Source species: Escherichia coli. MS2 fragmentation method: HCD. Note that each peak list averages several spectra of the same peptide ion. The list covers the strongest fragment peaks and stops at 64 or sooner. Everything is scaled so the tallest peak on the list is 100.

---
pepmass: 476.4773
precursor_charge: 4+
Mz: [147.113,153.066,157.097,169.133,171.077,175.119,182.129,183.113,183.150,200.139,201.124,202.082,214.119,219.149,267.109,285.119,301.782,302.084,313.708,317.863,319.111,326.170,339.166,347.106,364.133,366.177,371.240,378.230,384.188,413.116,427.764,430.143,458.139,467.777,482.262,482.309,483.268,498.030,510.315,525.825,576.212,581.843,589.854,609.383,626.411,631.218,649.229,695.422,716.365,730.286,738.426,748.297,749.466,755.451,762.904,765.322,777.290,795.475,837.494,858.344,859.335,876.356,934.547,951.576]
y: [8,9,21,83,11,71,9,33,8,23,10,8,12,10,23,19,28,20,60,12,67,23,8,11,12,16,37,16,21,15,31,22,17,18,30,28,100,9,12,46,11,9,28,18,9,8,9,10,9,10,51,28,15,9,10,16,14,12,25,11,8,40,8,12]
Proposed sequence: VGGS[+79.9663]TY[+79.9663]QVPVEVRPVR (45%); alternatively VGGST[+79.9663]Y[+79.9663]QVPVEVRPVR (35%); alternatively VGGS[+79.9663]T[+79.9663]YQVPVEVRPVR (20%)
Protein match: Small ribosomal subunit protein uS7 (rpsG, P02359) | Residues: 80-95
Ion assignments (best match):
- y1+, 175.119
- y3+, 371.240
- y5+, 626.411
- y5++, 313.708
- y6+, 755.451
- y6++, 378.230
- y7++, 427.764
- y8+, 951.576
- y8+++, 317.863
- y9++, 525.825
- y10++, 589.854
- b2+, 157.097
- b3+, 214.119
- y4-NH3+, 510.315
- y5-NH3+, 609.383
- y6-NH3+, 738.426
- y7-NH3+, 837.494
- y8-NH3+, 934.547
- y8-NH3++, 467.777
- b5-H3PO4+, 384.188
- int PVE, 326.170